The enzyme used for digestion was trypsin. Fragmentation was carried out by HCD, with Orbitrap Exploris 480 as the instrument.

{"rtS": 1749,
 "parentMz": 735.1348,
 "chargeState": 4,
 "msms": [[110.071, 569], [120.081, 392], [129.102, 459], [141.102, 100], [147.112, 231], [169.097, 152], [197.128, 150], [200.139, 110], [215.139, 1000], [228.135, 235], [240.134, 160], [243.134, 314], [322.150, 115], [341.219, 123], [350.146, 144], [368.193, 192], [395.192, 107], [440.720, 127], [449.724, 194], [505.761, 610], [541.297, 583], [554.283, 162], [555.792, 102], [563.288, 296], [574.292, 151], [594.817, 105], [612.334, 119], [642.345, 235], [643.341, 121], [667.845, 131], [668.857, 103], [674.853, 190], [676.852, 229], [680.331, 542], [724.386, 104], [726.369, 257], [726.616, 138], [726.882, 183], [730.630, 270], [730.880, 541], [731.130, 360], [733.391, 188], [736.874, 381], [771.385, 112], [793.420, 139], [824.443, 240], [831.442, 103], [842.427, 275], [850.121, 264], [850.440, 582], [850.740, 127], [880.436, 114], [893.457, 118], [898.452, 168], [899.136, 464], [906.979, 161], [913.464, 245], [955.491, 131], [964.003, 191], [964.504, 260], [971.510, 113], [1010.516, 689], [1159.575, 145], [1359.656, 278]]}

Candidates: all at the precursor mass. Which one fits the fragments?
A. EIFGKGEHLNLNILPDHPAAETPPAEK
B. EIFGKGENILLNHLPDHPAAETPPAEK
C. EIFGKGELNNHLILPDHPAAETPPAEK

A.

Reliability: confident
What each peak is:
a2 215.139
y10 1010.516
y10^2 505.761
y5 541.297
y16^2 850.440
Imm-H 110.071
y13^2 680.331
precursor-NH3^4 730.880
y25^3 899.136
y1-H2O 129.102
Imm-F 120.081
y14^2 736.874
precursor-NH3^4 13C 731.130
b2 243.134
b10^2 563.288
y13 1359.656
y8 842.427
precursor-H2O^4 730.630
y24^3 850.121
b17^2 964.504
y9 913.464
internal LN 228.135
y6 642.345
y1 147.112
b12^2 676.852
b8^2 449.724
y18^2 964.003
b13^2 733.391
b8 898.452
b10-H2O^2 554.283
y17^2 906.979
internal PAA 240.134
internal PA 169.097
y11^2 574.292
internal PDH 350.146
y15^2 793.420
b17-H2O^2 955.491
b12-H2O^2 667.845
b8-H2O^2 440.720
internal LNL 341.219
b17^3 643.341
b8-H2O 880.436
y7 771.385
internal LN-CO 200.139
internal PPAE 395.192
b13-H2O^2 724.386
internal PA-CO 141.102